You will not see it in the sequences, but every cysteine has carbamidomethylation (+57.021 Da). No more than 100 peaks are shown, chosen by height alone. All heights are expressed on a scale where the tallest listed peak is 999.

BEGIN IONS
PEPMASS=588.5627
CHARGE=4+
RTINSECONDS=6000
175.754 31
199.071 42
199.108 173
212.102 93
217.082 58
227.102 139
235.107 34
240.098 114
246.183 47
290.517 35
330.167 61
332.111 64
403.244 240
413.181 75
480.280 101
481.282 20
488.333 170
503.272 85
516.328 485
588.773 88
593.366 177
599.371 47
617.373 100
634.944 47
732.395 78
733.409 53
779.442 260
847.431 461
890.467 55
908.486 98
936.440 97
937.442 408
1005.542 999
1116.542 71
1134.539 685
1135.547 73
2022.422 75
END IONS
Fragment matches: 246.183 y2+, 480.280 y4+, 593.366 y5+, 779.442 y6+, 908.486 y7+, 1005.542 y8+, 503.272 y8++, 403.244 b3+, 516.328 b4+, 617.373 b5+, 732.395 b6+, 847.431 b7+, 1134.539 b10+, 890.467 y7-H2O+, 488.333 a4+, 199.071 internal TD-H2O, 199.108 internal PE-CO, 217.082 internal TD, 227.102 internal PE, 235.107 internal SF, 330.167 internal ITD, 332.111 internal TDD, 413.181 internal PEW, 481.282 y4+ isotope, 1135.547 b10+ isotope
ID: RVFITDDATDLVPEWLSFVK [0.99]
Elemental formula: C110H167N25O32
Theoretical neutral mass: 2350.2209 Da
Intensity explained: 80%
Cleavages seen: 12 of 19
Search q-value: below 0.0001
Species: Sordaria macrospora
Neutral mass: 2350.222 Da
Residues the ladder does not order: R1-F3, A8-D10, L11-V12, S17-F18, V19-K20

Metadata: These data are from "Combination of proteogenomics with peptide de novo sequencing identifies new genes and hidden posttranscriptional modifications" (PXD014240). The origin of the sample is Sordaria macrospora. Sample conditions: strain: R19027 (wild type); genotype: wild type; genome: PRJNA391581; material: mycelium; time: 7 days; medium: BMM liquid medium; method: trypsin digestion, pH 8. The enzyme used for digestion was trypsin.